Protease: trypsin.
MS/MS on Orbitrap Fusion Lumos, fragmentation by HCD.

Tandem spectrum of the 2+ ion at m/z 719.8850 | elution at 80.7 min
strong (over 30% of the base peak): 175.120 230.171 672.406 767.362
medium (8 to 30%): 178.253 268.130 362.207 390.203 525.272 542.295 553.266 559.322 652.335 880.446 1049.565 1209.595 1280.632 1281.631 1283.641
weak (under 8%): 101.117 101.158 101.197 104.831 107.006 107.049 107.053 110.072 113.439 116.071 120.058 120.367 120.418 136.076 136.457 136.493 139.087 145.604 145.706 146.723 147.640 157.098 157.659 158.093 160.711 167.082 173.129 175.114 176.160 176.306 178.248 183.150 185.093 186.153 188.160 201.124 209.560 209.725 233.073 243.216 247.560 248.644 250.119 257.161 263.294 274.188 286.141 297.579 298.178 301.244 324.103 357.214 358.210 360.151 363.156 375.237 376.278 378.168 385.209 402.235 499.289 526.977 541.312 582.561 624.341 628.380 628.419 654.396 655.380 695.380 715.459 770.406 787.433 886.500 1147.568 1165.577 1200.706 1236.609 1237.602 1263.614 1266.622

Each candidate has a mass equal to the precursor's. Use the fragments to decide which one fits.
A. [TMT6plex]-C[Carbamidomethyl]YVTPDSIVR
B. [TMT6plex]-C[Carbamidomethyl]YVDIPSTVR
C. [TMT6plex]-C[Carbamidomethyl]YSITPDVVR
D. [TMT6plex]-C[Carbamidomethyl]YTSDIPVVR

B ([TMT6plex]-C[Carbamidomethyl]YVDIPSTVR). How many b and y ions match? 9 for A, 14 for B, 7 for C and 7 for D.

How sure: 0.99
Ions assigned: 175.12 -> y1; 274.19 -> y2; 375.24 -> y3; 559.32 -> y5; 672.41 -> y6; 787.43 -> y7; 886.50 -> y8; 1049.57 -> y9; 390.20 -> b1; 553.27 -> b2; 652.34 -> b3; 767.36 -> b4; 880.45 -> b5; 1165.58 -> b8; 158.09 -> y1-NH3; 257.16 -> y2-NH3; 358.21 -> y3-NH3; 541.31 -> y5-H2O; 542.30 -> y5-NH3; 654.40 -> y6-H2O; 655.38 -> y6-NH3; 770.41 -> y7-NH3; 1147.57 -> b8-H2O; 362.21 -> a1; 525.27 -> a2; 624.34 -> a3; 157.10 -> internal PS-CO; 167.08 -> internal PS-H2O; 173.13 -> internal TV-CO; 185.09 -> internal PS; 201.12 -> internal TV; 268.13 -> internal PST-H2O; 286.14 -> internal PST; 298.18 -> internal IPS; 378.17 -> internal YVD; 385.21 -> internal PSTV; 136.08 -> immonium Y; 230.17 -> intact tag